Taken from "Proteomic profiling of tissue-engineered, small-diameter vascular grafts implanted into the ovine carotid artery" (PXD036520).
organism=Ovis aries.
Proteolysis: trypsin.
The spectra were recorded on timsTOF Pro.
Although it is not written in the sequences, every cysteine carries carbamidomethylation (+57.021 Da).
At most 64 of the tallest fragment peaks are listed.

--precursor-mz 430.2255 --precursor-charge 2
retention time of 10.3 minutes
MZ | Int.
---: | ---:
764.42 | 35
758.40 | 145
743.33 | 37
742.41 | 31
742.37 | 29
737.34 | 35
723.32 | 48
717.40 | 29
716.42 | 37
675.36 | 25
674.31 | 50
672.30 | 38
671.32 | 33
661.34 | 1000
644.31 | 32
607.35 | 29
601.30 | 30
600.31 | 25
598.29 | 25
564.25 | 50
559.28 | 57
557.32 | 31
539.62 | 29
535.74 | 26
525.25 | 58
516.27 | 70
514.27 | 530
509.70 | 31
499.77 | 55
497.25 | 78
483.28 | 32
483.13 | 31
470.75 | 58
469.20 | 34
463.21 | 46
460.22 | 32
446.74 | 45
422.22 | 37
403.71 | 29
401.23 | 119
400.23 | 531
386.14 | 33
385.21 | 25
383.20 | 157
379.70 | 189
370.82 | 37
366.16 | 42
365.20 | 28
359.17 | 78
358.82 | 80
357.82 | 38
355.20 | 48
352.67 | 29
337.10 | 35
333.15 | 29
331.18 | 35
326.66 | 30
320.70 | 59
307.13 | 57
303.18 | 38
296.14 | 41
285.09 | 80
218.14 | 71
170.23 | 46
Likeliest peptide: TPFNPQR
Certainty: 0.99
Mods: none
Molecular formula: C38H58N12O11
Calculated mass: 858.4348 Da
Error: +1.9 ppm
Bond coverage: 5 of 6
Source protein: Uncharacterized protein (A0AC11BDH1)
Residues: 275-281
Species: Ovis aries
Neutral mass: 858.436 Da
Residues the ladder does not order: Q6-R7
Fragment ions:
y5 661.34
y3 400.23
y4 514.27
y6++ 379.70
y3-NH3 383.20
y6 758.40
int. PFN 359.17
y4-NH3 497.25
y2 303.18
y5++ 331.18
b4 460.22
y5-NH3 644.31